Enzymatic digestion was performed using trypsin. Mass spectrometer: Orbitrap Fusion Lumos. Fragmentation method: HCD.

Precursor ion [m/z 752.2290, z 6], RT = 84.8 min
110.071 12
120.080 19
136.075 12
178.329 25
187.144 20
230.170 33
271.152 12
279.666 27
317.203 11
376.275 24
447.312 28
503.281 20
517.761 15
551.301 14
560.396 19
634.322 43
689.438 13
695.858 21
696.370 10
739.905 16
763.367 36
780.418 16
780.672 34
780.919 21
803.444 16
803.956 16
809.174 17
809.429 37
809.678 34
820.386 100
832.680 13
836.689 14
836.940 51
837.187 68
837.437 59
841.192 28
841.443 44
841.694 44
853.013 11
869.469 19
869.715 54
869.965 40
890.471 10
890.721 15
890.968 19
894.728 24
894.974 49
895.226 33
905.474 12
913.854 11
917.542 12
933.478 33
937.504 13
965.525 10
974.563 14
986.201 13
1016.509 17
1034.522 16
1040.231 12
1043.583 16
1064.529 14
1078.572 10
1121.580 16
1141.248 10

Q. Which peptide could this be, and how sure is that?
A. {"[TMT6plex]-SWMEGLTLQDYSEHC[Carbamidomethyl]K[TMT6plex]HNESVVK[TMT6plex]EMLELAK[TMT6plex]": "confident, 99%"}

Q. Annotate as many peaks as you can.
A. 376.275 (y(1) +K[TMT6plex]); 447.312 (y(2) +A); 560.396 (y(3) +L); 689.438 (y(4) +E); 853.013 (y(11)²⁺); 917.542 (y(12)²⁺ +E); 974.563 (y(13)²⁺ +N); 913.854 (y(17)³⁺); 1040.231 (y(20)³⁺ +YSE); 1078.572 (y(21)³⁺ +D); 317.203 (b(1) +[TMT6plex]-S); 503.281 (b(2) +W); 634.322 (b(3) +M); 763.367 (b(4) +E); 820.386 (b(5) +G); 933.478 (b(6) +L); 1034.522 (b(7) +T); 1016.509 (b(7)-H2O); 905.474 (a(6)); 110.071 (immonium H); 136.075 (immonium Y); 230.170 (intact tag)

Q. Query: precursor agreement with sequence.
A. The theoretical m/z is 752.2300, which gives an error of -1.3 ppm.

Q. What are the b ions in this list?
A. b1, b2, b3, b4, b5, b6 and b7.

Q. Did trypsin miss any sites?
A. Yes: after K16 and K23 (2 in all).